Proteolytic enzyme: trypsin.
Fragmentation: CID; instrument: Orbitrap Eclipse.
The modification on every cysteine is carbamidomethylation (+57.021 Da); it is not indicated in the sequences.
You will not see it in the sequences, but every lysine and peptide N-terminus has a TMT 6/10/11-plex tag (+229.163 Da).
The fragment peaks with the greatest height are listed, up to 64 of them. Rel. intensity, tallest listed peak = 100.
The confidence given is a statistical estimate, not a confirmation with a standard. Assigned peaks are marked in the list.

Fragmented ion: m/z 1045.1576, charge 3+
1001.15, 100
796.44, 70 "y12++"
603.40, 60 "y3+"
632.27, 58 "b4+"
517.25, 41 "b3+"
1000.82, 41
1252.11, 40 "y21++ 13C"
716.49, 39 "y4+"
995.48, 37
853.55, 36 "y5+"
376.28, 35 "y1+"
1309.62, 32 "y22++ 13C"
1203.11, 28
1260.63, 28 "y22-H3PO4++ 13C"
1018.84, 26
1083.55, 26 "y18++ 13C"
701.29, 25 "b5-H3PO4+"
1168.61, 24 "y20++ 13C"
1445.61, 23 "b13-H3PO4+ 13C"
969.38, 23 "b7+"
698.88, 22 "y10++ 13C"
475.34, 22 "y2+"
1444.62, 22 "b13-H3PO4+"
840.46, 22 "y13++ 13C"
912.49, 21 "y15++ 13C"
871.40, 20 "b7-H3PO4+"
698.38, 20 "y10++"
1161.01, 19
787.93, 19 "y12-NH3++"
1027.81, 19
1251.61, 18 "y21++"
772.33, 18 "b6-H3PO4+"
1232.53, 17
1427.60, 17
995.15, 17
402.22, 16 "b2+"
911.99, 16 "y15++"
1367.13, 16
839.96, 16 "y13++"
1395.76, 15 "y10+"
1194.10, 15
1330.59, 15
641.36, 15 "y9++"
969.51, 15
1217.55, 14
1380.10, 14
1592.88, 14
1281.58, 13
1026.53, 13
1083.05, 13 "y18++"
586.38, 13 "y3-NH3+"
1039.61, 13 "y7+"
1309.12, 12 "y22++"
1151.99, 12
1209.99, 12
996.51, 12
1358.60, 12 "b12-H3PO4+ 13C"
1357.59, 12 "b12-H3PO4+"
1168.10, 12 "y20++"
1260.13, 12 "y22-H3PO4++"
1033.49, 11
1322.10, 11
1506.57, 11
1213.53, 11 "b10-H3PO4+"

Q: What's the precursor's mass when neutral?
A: Evaluating 3 × (m/z − 1.00728) gives 3132.451 Da.

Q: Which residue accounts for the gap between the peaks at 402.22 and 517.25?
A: Peak-to-peak difference 115.03; matches aspartate (D), residue mass 115.03.

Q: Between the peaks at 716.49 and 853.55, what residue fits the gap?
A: The residue matching the gap of 137.06 is histidine (H), residue mass 137.06.

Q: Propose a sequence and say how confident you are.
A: GDDDS[Phospho]AVNNNGSSPVNNQGEHIQVK (prob. 0.99)

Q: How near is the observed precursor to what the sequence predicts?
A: The m/z should be 1045.1578 in theory, so the error is -0.2 ppm.

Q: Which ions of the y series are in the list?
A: y1, y2, y3, y4, y5, y7, y9, y10, y12, y13, y15, y18, y20, y21 and y22.

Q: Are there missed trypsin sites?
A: Zero missed sites.

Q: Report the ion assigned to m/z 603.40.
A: m/z 603.40 is identified as y3+, representing the last 3 residues (QVK), charge 1+.